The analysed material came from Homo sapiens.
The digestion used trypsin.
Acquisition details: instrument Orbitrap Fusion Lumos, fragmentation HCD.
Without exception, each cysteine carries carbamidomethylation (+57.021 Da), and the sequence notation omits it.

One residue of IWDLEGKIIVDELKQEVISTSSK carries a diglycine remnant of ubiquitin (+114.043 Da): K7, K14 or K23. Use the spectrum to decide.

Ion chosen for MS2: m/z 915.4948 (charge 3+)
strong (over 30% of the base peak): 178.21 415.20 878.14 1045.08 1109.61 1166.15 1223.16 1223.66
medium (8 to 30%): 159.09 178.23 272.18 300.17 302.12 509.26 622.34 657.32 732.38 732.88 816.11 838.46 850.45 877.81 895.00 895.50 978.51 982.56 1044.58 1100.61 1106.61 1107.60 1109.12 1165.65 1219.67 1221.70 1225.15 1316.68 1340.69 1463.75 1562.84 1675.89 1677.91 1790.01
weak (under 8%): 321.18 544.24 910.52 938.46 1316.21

y16^2 at 895.00, y10 at 1106.61 and y13 at 1463.75: consistent with K7, not with K14. y5 at 509.26, y9 at 978.51 and y10 at 1106.61: consistent with K7, not with K23. IWDLEGK[GG]IIVDELKQEVISTSSK, modified at K7.

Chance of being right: 0.99
Peak labels:
| m/z | ion |
|---|---|
| 159.09 | immonium W |
| 272.18 | a2 |
| 300.17 | b2 |
| 302.12 | int. WD |
| 321.18 | y3 |
| 415.20 | b3 |
| 509.26 | y5 |
| 544.24 | int. WDLE |
| 622.34 | y6 |
| 657.32 | b5 |
| 732.38 | y13^2 |
| 732.88 | y13^2+i |
| 838.46 | y15^2 |
| 850.45 | y8 |
| 877.81 | y22^3 |
| 878.14 | y22^3+i |
| 895.00 | y16^2 |
| 895.50 | y16^2+i |
| 938.46 | b7-H2O |
| 978.51 | y9 |
| 1044.58 | y18^2 |
| 1106.61 | y10 |
| 1109.12 | y19^2 |
| 1109.61 | b18-H2O^2 |
| 1165.65 | y20^2 |
| 1166.15 | y20^2+i |
| 1219.67 | y11 |
| 1223.16 | y21^2 |
| 1223.66 | y21^2+i |
| 1316.21 | y22^2 |
| 1463.75 | y13 |
| 1562.84 | y14 |
| 1675.89 | y15 |